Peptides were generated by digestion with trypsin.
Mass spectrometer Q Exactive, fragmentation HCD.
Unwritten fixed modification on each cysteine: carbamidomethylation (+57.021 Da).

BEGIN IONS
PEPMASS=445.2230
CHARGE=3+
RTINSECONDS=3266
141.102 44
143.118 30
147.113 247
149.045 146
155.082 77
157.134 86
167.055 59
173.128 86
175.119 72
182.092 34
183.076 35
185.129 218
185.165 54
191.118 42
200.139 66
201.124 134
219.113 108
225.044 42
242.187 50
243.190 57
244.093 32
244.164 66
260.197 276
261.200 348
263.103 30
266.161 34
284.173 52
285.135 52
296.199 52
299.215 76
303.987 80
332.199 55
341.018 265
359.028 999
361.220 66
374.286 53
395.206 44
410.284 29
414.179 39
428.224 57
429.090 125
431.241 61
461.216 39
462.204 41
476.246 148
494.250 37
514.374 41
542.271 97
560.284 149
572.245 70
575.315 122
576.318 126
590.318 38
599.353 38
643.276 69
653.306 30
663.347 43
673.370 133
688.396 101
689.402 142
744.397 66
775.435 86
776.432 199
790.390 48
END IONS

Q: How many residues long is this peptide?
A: Peptide length = 11 residues.

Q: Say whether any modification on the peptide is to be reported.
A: No reportable modification.

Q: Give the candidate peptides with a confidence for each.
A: QAFDQALEFHK
Assignment confidence: 99%
Other candidates: none close

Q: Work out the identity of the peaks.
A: 147.113 y1, 182.092 b2-H2O, 183.076 b2-NH3, 266.161 y2-H2O, 284.173 y2, 428.224 y7-NH3^2+, 431.241 y3, 462.204 b4, 494.250 y8^2+, 542.271 y4-H2O, 560.284 y4, 572.245 b5-H2O, 673.370 y5

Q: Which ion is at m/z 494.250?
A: Peak m/z 494.250 -> y8^2+: the last 8 residues (DQALEFHK), charge 2+.